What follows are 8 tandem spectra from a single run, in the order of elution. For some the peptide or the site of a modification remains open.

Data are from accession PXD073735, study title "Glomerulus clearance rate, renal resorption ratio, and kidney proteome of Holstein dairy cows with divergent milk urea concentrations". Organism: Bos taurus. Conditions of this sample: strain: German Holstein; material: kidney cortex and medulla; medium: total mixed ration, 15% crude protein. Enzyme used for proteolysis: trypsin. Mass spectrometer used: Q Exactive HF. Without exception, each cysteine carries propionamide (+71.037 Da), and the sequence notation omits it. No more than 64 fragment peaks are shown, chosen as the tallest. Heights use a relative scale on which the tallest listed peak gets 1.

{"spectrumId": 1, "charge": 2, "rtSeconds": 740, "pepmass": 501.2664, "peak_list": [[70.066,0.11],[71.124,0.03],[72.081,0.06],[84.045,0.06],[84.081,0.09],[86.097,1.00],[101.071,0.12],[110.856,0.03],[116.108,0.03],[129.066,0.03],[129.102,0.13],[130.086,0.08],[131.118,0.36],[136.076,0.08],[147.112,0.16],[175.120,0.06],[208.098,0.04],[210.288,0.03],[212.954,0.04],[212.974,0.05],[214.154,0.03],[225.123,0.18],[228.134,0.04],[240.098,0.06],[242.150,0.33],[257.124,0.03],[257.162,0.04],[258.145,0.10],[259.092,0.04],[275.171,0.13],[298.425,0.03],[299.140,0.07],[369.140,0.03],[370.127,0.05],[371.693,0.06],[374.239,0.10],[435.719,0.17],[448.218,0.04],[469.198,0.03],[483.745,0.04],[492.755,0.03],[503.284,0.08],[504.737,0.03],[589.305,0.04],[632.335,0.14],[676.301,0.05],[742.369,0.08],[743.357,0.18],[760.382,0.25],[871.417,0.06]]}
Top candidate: LQQEEVQK (0.95)
Modified residues: none | Formula: C42H72N12O16 | Monoisotopic mass: 1000.5189 Da | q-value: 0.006 | Taxon: Bos taurus
Marked peaks: 72.081 V immonium; 84.045 E-H2O immonium; 84.081 K-NH3 immonium; 86.097 L/I immonium; 101.071 Q immonium; 129.102 y1-H2O; 130.086 y1-NH3; 147.112 y1; 214.154 a2; 225.123 b2-NH3; 228.134 int VQ; 242.150 b2; 257.124 int QQ; 257.162 y2-H2O; 258.145 y2-NH3; 259.092 int EE; 275.171 y2; 371.693 y6-H2O^2; 374.239 y3; 435.719 y7-H2O^2; 492.755 p-NH3^2; 503.284 y4; 742.369 y6-H2O; 743.357 y6-NH3; 760.382 y6; 871.417 y7-NH3

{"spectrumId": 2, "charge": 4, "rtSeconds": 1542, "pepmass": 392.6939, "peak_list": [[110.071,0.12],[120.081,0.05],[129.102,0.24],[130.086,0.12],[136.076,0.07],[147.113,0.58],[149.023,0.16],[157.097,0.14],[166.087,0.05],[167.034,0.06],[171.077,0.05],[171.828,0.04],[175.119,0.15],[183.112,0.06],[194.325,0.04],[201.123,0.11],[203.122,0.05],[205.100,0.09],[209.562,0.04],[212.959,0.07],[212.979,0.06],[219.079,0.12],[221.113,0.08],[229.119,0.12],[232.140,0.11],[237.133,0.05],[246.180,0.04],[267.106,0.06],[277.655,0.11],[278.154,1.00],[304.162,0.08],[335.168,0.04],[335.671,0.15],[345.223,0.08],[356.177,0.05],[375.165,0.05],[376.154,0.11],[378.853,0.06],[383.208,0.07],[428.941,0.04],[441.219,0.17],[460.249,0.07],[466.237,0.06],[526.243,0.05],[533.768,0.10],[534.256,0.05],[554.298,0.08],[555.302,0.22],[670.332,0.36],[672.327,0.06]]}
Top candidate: unidentified

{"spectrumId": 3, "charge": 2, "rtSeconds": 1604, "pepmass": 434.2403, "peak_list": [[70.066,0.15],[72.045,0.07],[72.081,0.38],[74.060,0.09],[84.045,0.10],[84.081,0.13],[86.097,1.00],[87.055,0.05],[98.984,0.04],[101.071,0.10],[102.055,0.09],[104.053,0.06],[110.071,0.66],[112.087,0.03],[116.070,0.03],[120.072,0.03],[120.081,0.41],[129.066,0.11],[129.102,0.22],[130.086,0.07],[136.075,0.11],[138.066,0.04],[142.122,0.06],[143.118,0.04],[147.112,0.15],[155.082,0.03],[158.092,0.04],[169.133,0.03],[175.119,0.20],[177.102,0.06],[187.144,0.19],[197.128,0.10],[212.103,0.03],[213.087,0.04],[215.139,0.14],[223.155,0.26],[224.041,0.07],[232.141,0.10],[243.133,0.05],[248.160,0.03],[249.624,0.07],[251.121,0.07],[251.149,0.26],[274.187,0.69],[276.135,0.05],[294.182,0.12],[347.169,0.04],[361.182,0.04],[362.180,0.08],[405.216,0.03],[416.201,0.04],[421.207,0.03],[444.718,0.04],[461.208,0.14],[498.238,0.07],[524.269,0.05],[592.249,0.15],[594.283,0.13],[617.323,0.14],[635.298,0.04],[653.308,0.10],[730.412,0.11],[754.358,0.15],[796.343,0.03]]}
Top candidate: HLEVDVR (0.35); something unlisted (0.65)
Marked peaks: 72.081 V immonium; 84.045 E-H2O immonium; 86.097 L/I immonium; 102.055 E immonium; 110.071 H immonium; 112.087 R-NH3 immonium; 158.092 y1-NH3; 175.119 y1; 215.139 int LE-CO; 223.155 a2; 243.133 int LE; 251.149 b2; 274.187 y2; 362.180 b3-H2O; 594.283 b5; 617.323 y5; 730.412 y6
Further peaks fit a co-eluting peptide: AGFMNDGR (2+, m/z 434.19): 129.066 b2; 232.141 y2; 276.135 b3; 347.169 y3; 461.208 y4; 592.249 y5; 796.343 y7

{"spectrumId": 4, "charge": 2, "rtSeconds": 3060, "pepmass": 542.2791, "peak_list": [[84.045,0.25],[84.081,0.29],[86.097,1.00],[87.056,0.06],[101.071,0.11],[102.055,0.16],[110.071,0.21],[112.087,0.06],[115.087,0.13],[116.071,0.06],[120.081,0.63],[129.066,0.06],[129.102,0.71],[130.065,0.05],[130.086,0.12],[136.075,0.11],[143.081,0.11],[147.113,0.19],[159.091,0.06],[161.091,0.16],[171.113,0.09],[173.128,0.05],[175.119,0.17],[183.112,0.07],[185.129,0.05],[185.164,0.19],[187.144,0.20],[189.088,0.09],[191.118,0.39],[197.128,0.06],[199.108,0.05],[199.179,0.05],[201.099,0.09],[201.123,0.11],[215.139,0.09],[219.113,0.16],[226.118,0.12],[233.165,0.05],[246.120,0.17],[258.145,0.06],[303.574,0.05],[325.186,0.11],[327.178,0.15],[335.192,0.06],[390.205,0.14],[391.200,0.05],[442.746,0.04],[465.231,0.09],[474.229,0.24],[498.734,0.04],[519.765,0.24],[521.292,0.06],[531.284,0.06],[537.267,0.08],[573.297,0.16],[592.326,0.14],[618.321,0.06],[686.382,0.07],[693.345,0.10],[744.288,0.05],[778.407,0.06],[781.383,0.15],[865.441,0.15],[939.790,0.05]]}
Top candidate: AFSWASVTSK (0.90)
Modified residues: none | Formula: C50H74N12O15 | Monoisotopic mass: 1082.5397 Da | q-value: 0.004 | Taxon: Bos taurus
Marked peaks: 84.081 K-NH3 immonium; 120.081 F immonium; 129.102 y1-H2O; 130.086 y1-NH3; 147.113 y1; 159.091 W immonium; 191.118 a2; 201.099 b2-H2O; 219.113 b2; 258.145 int ASV; 335.192 y3; 521.292 y5; 592.326 y6; 778.407 y7; 865.441 y8

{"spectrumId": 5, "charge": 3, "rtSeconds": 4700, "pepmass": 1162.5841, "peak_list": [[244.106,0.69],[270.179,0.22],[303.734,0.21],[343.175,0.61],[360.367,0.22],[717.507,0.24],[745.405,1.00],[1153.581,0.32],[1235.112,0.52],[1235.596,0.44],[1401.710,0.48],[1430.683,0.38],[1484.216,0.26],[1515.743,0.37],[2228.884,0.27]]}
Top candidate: GWVLGINNYYSFASQQQKPEDTTIPSTELAK (0.45); GWVLGLNNYYSFASQQQKPEDTTIPSTELAK (0.45)
Mass alone cannot separate the I and L versions.
Marked peaks, assuming the first: 244.106 b2; 270.179 int VLG; 343.175 b3; 745.405 y7; 1153.581 y21^2; 1235.112 y22^2; 1401.710 y13; 1430.683 y25^2; 1515.743 y27^2

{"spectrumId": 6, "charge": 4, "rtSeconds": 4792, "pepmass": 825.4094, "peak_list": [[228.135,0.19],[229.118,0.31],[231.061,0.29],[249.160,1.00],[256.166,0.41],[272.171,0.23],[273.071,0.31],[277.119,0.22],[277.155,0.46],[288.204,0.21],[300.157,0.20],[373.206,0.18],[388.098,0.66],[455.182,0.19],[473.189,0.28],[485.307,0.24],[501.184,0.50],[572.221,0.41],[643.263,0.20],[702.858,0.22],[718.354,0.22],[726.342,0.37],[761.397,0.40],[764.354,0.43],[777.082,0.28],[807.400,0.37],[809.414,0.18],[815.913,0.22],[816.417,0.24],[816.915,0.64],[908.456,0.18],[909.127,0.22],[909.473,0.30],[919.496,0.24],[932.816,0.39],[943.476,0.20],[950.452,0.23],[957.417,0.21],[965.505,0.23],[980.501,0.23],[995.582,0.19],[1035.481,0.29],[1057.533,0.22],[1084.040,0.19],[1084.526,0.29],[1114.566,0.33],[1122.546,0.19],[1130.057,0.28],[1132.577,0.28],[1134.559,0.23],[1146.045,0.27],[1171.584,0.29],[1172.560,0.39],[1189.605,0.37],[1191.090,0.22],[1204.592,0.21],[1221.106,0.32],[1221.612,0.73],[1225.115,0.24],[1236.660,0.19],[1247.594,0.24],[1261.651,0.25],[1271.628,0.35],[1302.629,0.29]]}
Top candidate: no confident match

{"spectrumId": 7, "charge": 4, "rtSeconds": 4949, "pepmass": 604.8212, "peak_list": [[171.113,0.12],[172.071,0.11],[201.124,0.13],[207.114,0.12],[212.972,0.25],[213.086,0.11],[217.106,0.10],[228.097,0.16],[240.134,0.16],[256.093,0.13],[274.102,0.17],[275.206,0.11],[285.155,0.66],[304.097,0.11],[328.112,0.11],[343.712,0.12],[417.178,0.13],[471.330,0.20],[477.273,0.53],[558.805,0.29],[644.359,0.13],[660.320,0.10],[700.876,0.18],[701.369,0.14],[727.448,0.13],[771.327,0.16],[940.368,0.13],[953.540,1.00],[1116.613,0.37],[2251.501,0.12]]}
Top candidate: none found

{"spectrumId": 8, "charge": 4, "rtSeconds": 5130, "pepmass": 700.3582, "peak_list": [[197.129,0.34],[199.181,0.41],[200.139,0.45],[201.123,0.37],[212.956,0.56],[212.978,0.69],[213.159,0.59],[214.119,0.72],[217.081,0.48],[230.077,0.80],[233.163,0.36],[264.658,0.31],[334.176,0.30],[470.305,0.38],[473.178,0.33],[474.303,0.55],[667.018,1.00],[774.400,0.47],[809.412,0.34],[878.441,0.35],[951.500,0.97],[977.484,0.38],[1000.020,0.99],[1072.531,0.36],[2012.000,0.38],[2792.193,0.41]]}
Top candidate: unknown